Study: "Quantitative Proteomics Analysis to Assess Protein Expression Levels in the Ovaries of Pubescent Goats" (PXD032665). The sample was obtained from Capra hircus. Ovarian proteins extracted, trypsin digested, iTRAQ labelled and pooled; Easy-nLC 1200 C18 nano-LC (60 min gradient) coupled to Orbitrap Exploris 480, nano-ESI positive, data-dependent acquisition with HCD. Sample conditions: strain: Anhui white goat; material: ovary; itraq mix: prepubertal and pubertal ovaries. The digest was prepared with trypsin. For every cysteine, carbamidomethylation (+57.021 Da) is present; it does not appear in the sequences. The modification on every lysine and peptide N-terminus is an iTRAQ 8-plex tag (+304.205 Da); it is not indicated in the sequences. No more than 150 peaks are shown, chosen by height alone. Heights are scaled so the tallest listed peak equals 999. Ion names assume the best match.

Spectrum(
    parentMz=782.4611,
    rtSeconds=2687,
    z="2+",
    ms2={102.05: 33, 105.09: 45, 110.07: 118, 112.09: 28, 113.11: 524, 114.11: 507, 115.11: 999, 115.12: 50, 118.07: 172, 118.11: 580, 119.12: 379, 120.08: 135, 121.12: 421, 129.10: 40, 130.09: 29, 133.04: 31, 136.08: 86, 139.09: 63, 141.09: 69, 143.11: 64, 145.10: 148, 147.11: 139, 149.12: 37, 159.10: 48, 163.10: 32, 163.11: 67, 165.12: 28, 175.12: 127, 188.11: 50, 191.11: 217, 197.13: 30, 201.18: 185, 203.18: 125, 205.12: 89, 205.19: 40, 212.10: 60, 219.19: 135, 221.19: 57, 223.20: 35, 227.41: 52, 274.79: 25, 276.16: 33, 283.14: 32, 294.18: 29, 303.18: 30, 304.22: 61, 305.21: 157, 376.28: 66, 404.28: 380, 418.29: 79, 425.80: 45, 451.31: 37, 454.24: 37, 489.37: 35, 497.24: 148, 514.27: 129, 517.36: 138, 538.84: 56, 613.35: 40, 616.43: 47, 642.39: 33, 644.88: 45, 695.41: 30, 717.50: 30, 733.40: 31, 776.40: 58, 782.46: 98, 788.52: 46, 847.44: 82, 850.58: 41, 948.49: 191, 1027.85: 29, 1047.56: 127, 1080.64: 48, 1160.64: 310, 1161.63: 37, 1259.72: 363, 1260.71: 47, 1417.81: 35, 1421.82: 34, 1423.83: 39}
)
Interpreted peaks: 175.12: y1 +R | 303.18: y3 +AG | 514.27: y5 +PN | 613.35: y6 +V | 776.40: y7 +Y | 847.44: y8 +A | 948.49: y9 +T | 1047.56: y10 +V | 1160.64: y11 +L | 404.28: b1 +V | 517.36: b2 +L | 616.43: b3 +V | 788.52: b5 +TA | 497.24: y5-NH3 | 376.28: a1 | 489.37: a2 | 782.46: parent(2+) | 283.14: int. PNA | 112.09: imm(R-NH3) | 136.08: imm(Y) | 113.11: tag reporter | 114.11: tag reporter | 115.11: tag reporter | 115.12: tag reporter | 118.11: tag reporter | 119.12: tag reporter | 121.12: tag reporter
Top candidate: VLVTAYVPNAGR (confidence 99%)
Modifications: only the fixed ones | Molecular formula: C64[13C]7H118N19[15N]O19 | Bonds covered: 9 of 11 | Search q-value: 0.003 | Measured neutral mass: 1562.908 Da | Termini: one end was not made by the enzyme